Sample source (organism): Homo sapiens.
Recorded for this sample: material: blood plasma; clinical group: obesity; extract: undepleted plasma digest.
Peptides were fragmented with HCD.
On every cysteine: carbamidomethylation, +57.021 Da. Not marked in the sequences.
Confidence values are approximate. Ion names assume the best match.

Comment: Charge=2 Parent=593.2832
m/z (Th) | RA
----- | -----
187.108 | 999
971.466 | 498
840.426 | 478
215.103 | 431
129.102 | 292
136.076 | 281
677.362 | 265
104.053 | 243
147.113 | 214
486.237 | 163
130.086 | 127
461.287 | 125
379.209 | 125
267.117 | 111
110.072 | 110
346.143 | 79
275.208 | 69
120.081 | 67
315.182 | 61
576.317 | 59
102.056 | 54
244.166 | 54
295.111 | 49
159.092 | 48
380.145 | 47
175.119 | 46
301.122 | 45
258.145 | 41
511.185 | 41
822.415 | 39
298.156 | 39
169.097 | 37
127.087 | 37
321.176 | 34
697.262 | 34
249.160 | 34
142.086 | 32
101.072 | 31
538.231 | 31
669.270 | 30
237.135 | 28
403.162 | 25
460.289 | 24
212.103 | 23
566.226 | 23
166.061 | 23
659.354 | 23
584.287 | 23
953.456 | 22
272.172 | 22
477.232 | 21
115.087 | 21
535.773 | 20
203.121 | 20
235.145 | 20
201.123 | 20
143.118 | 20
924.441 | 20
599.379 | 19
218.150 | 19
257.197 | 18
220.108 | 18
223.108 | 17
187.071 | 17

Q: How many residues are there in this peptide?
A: Number of residues: 9.

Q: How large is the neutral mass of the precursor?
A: Neutral mass = 2 × (m/z − 1.00728) = 1184.552 Da.

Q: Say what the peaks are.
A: 147.113 y1 | 275.208 y2 | 461.287 y3 | 576.317 y4 | 677.362 y5 | 840.426 y6 | 971.466 y7 | 486.237 y7++ | 535.773 y8++ | 215.103 b2 | 346.143 b3 | 129.102 y1-H2O | 130.086 y1-NH3 | 257.197 y2-H2O | 659.354 y5-H2O | 822.415 y6-H2O | 953.456 y7-H2O | 477.232 y7-H2O++ | 187.108 a2 | 267.117 internal-MY-CO | 295.111 internal-MY | 315.182 internal-WK | 380.145 internal-YTD | 403.162 internal-TDW | 511.185 internal-MYTD | 566.226 internal-YTDW | 104.053 immonium M | 136.076 immonium Y | 159.092 immonium W

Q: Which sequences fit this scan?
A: DVMYTDWKK - secure

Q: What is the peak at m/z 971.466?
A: Peak at m/z 971.466, assigned y7: the last 7 residues (MYTDWKK), charge 1+.

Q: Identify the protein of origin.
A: Alpha-1-acid glycoprotein 2 (ORM2, P19652), residues 172 to 180.

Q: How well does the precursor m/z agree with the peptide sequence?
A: The deviation from the calculated m/z of 593.2841 is -1.5 ppm.

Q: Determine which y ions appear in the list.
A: y1, y2, y3, y4, y5, y6, y7 and y8.